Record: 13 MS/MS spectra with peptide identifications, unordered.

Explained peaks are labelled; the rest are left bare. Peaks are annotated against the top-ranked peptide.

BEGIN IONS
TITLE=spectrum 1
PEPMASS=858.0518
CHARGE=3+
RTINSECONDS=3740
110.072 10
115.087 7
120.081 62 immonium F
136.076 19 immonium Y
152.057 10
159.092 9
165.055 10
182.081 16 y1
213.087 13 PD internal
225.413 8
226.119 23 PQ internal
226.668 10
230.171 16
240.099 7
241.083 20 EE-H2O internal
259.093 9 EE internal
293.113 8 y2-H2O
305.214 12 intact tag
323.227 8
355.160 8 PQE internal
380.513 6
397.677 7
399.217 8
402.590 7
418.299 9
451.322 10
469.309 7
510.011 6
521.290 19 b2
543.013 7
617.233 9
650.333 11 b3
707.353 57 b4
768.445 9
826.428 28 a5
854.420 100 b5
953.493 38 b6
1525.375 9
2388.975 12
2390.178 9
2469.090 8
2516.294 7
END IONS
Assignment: (+304.21)-TDEGFVIPDEGGPQEEQEEY
Confidence: 0.90
Alternative assignments: -
Intensity explained: 66%
Bond coverage: 6 of 19
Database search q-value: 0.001
Protein: Microtubule-associated protein RP/EB family member 1 (MAPRE1, Q15691)

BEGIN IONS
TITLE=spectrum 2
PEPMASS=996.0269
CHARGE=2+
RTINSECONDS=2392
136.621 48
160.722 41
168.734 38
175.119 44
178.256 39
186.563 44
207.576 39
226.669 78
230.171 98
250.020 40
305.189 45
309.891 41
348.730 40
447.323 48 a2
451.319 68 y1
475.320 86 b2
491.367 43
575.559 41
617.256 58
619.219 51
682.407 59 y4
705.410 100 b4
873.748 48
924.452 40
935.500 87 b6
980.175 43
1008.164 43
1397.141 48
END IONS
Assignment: (+304.21)-GITETEWTSGSSK(+304.21)
Confidence: 0.85
Alternative assignments: -
Intensity explained: 30%
Bond coverage: 5 of 12
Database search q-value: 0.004
Protein: Lamina-associated polypeptide 2, isoforms beta/gamma (TMPO, P42167)

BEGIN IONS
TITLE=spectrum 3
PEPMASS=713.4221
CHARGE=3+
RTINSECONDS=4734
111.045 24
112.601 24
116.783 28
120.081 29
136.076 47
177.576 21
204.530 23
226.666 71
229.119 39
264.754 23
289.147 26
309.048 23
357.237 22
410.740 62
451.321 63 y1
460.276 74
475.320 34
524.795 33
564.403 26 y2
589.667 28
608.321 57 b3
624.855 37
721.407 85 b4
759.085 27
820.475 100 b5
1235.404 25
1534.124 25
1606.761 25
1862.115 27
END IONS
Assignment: (+304.21)-STDLVVEAIVENLK(+304.21)
Confidence: 0.90
Alternative assignments: -
Intensity explained: 29%
Bond coverage: 5 of 13
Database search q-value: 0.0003
Protein: Hydroxyacyl-coenzyme A dehydrogenase, mitochondrial (HADH, Q16836)

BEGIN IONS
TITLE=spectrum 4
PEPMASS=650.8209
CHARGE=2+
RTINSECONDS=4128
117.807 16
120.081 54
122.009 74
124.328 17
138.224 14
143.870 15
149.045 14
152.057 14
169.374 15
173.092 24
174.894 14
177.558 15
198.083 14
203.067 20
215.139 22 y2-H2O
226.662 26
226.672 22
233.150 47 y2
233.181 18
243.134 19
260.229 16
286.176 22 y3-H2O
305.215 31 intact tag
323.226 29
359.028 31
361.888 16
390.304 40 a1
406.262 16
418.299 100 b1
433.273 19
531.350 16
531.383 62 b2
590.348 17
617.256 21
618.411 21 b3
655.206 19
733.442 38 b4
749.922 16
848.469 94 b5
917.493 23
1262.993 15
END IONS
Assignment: (+304.21)-ILSDDC(+45.99)ATL
Confidence: 0.99
Alternative assignments: -
Intensity explained: 42%
Bond coverage: 6 of 8
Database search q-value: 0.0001
Protein: Ubiquitin carboxyl-terminal hydrolase 48 (USP48, Q86UV5)

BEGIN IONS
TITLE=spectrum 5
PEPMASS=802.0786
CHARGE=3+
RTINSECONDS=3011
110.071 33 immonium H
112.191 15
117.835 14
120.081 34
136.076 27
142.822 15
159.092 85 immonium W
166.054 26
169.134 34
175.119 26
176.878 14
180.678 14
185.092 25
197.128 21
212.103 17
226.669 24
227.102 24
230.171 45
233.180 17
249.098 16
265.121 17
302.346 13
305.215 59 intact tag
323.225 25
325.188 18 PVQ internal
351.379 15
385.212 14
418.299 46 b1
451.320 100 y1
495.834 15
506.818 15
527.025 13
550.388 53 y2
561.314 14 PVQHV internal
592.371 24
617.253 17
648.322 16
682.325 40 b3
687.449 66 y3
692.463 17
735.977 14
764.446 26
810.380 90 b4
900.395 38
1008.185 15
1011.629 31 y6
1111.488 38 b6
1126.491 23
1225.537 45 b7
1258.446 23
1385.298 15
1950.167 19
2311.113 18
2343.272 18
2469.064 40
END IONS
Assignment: (+304.21)-LC(+45.99)DQWDNPAPVQHVK(+304.21)
Confidence: 0.99
Alternative assignments: -
Intensity explained: 46%
Bond coverage: 9 of 14
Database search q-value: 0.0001
Protein: Structural maintenance of chromosomes flexible hinge domain-containing protein 1 (SMCHD1, A6NHR9)

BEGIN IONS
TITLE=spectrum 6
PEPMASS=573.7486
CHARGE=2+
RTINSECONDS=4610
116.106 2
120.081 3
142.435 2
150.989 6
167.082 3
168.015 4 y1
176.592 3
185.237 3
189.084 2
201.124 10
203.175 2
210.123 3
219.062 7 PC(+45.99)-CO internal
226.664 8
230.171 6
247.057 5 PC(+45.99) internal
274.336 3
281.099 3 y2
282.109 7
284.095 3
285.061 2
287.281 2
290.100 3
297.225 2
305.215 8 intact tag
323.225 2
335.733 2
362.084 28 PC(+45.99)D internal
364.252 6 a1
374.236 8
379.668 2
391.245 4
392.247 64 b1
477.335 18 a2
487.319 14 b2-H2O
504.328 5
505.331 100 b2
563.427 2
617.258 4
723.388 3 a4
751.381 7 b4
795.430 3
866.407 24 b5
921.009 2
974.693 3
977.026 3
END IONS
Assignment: (+304.21)-SLPC(+45.99)DIC(+45.99)
Confidence: 0.98
Alternative assignments: -
Intensity explained: 72%
Bond coverage: 5 of 6
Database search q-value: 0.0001
Protein: Prosaposin (PSAP, P07602)

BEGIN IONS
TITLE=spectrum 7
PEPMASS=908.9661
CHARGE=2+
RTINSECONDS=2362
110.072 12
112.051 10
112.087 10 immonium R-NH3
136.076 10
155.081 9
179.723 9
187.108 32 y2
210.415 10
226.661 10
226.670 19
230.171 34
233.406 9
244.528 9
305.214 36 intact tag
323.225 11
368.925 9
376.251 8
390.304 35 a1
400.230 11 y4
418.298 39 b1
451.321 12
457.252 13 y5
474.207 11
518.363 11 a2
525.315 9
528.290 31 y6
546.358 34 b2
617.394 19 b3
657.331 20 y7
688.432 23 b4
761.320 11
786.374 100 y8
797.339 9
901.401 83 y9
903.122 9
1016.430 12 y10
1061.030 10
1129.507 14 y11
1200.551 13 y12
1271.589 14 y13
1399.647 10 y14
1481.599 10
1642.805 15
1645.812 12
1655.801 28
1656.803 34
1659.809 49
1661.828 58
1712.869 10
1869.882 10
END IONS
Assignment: (+304.21)-LQAALDDEEAGGRPA
Confidence: 0.99
Alternative assignments: -
Intensity explained: 55%
Bond coverage: 12 of 14
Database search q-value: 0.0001
Protein: Heterogeneous nuclear ribonucleoprotein U (HNRNPU, Q00839)

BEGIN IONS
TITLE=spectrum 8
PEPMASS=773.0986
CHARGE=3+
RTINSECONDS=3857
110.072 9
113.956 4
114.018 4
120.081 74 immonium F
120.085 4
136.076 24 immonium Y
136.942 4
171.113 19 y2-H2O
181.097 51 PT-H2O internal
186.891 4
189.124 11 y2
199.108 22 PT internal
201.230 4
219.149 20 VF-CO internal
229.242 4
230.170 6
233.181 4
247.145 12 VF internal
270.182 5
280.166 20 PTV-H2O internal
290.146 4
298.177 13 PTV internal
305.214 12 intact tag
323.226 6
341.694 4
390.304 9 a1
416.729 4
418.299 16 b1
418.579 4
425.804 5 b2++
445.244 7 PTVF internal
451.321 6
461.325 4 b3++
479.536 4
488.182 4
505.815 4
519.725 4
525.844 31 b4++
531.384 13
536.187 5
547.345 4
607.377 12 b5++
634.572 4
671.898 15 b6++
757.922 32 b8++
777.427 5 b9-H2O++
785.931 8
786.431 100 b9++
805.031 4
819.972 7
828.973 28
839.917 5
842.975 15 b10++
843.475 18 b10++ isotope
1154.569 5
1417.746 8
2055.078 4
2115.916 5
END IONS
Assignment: (+304.21)-IK(+304.21)AEYEGDGIPTVFVA
Confidence: 0.99
Alternative assignments: -
Intensity explained: 74%
Bond coverage: 10 of 15
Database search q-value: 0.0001
Protein: Bifunctional phosphoribosylaminoimidazole carboxylase/phosphoribosylaminoimidazole succinocarboxamide synthetase (PAICS, P22234)

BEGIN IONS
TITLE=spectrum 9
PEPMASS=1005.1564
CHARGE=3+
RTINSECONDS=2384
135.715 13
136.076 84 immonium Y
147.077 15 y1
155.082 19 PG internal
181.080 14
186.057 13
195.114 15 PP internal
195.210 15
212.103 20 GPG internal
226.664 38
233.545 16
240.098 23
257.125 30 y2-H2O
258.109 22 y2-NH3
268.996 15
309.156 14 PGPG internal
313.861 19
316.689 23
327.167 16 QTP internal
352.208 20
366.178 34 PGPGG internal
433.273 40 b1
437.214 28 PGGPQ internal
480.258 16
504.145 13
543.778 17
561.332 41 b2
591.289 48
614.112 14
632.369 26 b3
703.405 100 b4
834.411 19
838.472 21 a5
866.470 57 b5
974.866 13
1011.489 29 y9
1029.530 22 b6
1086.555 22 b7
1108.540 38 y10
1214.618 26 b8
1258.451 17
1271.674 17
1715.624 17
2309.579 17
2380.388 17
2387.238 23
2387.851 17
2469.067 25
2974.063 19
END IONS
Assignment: (+304.21)-QQAAYYGQTPGPGGPQPPPTQQGQQQ
Confidence: 0.90
Alternative assignments: -
Intensity explained: 58%
Bond coverage: 11 of 25
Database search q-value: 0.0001
Protein: Far upstream element-binding protein 2 (KHSRP, Q92945)

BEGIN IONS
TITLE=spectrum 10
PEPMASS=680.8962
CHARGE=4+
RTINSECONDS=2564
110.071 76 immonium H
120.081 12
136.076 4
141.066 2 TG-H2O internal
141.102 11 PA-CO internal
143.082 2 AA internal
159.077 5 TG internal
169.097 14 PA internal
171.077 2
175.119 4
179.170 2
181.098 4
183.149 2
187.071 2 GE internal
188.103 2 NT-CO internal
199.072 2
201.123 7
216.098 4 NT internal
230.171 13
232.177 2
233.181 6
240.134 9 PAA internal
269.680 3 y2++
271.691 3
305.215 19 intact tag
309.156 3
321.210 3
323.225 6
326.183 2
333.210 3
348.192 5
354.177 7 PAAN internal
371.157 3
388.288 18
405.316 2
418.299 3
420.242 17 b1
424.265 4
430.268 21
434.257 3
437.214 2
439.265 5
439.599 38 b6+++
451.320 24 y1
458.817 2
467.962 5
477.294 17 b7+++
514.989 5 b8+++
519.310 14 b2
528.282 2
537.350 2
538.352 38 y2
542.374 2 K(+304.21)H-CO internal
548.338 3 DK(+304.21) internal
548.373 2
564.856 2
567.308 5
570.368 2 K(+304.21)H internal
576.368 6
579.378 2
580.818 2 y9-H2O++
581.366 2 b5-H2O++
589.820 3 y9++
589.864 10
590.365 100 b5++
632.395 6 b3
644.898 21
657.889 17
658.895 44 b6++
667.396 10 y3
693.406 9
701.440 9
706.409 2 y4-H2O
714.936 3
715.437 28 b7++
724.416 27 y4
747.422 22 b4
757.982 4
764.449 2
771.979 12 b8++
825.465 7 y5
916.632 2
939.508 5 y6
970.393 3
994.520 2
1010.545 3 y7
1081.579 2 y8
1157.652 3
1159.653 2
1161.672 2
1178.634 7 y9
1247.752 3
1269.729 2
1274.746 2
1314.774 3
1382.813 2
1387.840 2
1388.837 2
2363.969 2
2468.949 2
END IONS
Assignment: (+304.21)-DVLDK(+304.21)HLIPAANTGESK(+304.21)
Confidence: 0.99
Alternative assignments: -
Intensity explained: 68%
Bond coverage: 16 of 16
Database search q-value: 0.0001
Protein: 14-3-3 protein epsilon (YWHAE, P62258)

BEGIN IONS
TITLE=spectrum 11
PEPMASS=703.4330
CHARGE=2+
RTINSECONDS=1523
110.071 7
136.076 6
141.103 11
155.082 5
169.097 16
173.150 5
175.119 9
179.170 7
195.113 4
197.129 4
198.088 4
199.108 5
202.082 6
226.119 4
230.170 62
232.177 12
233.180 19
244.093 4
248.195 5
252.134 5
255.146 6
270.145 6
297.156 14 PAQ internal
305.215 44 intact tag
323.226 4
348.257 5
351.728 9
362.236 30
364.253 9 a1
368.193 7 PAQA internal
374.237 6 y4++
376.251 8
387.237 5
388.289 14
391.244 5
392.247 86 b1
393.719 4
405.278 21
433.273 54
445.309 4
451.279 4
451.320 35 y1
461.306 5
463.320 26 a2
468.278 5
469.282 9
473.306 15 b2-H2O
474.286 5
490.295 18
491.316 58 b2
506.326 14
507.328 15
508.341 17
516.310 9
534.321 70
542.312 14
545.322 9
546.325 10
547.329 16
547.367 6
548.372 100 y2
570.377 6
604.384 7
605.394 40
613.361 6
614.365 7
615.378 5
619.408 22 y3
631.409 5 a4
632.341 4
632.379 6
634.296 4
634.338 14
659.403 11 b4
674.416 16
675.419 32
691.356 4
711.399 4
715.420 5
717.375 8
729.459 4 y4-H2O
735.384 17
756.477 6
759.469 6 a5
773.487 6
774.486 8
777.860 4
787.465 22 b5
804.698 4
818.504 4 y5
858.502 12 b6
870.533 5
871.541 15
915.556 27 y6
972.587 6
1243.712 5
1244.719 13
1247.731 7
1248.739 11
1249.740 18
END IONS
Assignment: (+304.21)-SVPAQAPK(+304.21)
Confidence: 0.99
Alternative assignments: -
Intensity explained: 37%
Bond coverage: 7 of 7
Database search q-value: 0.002
Protein: Large ribosomal subunit protein eL29 (RPL29, P47914)

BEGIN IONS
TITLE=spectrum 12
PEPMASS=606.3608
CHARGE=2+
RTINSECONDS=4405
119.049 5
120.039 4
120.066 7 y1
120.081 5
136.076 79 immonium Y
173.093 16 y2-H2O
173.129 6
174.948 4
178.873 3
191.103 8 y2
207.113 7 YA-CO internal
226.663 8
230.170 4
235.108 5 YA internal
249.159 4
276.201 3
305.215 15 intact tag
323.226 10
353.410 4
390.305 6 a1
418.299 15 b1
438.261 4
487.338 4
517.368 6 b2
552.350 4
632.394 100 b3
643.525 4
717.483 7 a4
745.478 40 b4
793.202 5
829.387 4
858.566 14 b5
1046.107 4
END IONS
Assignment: (+304.21)-IVDILYAT
Confidence: 0.99
Alternative assignments: -
Intensity explained: 79%
Bond coverage: 7 of 7
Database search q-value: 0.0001
Protein: Microtubule-associated protein RP/EB family member 1 (MAPRE1, Q15691)

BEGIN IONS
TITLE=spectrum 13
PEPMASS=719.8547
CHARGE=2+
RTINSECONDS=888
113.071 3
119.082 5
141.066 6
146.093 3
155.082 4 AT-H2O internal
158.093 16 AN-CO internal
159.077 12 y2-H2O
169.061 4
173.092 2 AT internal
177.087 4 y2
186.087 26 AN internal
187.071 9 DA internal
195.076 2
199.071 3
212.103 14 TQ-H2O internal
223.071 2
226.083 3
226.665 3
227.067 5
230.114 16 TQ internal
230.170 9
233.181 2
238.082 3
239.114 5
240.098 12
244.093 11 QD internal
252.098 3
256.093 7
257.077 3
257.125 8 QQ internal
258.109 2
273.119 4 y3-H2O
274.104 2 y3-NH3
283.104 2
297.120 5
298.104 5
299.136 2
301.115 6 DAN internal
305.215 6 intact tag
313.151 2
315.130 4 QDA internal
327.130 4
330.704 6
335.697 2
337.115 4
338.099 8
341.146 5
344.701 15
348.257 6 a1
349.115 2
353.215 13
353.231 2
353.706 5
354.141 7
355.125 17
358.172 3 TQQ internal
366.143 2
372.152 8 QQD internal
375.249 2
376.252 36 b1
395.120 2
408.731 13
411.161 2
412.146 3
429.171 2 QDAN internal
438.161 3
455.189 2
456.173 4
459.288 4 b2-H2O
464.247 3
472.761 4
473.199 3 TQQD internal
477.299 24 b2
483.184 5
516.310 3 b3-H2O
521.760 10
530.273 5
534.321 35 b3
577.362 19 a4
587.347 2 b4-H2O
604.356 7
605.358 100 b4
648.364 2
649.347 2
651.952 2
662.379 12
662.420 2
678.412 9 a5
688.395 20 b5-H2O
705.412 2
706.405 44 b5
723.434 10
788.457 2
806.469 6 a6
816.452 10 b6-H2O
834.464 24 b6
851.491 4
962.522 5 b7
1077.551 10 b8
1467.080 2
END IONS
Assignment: (+304.21)-ATGATQQDANAS
Confidence: 0.99
Alternative assignments: -
Intensity explained: 64%
Bond coverage: 9 of 11
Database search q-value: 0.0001
Protein: Nucleolar and coiled-body phosphoprotein 1 (NOLC1, Q14978)

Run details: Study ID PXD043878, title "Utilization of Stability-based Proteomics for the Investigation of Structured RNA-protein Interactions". In terms of species, the sample is from Homo sapiens. Experimental condition: strain: LNCaP; material: nuclear lysate. The protein sample was treated with trypsin for digestion. The instrument in this experiment was Orbitrap Exploris 480; ions were fragmented by HCD.